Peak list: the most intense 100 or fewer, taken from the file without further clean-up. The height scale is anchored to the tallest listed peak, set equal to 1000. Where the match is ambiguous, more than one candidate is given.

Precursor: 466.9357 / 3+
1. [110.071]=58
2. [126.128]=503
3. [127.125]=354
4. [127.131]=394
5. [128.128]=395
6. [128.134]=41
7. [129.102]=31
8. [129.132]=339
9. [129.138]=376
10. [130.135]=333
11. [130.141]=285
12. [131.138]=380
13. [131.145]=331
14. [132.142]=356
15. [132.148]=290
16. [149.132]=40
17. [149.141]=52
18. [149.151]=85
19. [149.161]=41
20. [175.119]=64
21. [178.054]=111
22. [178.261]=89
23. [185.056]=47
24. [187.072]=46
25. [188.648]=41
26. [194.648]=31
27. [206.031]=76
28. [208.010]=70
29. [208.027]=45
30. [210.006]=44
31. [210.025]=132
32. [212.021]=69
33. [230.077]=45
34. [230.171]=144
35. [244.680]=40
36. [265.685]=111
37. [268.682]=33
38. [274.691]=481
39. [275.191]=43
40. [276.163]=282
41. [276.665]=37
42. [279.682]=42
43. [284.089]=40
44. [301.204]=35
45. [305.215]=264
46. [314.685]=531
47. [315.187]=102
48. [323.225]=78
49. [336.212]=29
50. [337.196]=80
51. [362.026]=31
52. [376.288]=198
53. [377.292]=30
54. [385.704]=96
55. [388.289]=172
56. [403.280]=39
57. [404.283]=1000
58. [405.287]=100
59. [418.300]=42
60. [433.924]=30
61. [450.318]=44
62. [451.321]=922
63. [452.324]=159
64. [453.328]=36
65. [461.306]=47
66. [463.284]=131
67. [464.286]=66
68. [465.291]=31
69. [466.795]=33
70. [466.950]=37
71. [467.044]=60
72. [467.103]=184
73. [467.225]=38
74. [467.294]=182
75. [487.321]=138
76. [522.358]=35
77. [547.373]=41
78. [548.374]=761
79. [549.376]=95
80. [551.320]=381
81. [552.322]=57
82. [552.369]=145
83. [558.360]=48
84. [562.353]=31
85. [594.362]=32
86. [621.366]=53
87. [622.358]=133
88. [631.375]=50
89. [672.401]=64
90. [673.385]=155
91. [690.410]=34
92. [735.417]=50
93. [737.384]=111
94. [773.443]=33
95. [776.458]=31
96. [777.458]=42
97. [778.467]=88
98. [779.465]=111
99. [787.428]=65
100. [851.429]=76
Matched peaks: 126.128 (tag reporter), 127.125 (tag reporter), 127.131 (tag reporter), 128.128 (tag reporter), 128.134 (tag reporter), 129.132 (tag reporter), 129.138 (tag reporter), 130.135 (tag reporter), 130.141 (tag reporter), 131.138 (tag reporter), 131.145 (tag reporter), 132.142 (tag reporter), 132.148 (tag reporter), 187.072 (internal AD), 230.077 (internal DN), 274.691 (y2++), 275.191 (y2++ iso1), 305.215 (intact tag), 376.288 (a1), 377.292 (a1 iso1), 404.283 (b1), 405.287 (b1 iso1), 451.321 (y1), 452.324 (y1 iso1), 453.328 (y1 iso2), 487.321 (b2-CH4SO), 548.374 (y2), 549.376 (y2 iso1), 551.320 (b2), 552.322 (b2 iso1), 558.360 (b3-CH4SO), 594.362 (a3), 622.358 (b3), 673.385 (b4-CH4SO), 737.384 (b4), 787.428 (b5-CH4SO), 851.429 (b5)
Rank 1: [TMTpro]-VM[Oxidation]ADNPK[TMTpro] [confident]
Intensity explained: 67%
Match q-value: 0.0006
Source protein: Enoyl-CoA delta isomerase 1, mitochondrial (Eci1, P42125)
Location: 152-158
Organism: Mus musculus

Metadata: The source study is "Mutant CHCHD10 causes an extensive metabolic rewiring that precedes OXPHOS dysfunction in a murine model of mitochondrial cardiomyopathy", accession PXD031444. The sample under study is from Mus musculus. The digestion used trypsin. Peptides were fragmented with HCD and the spectra were recorded on Orbitrap Fusion Lumos.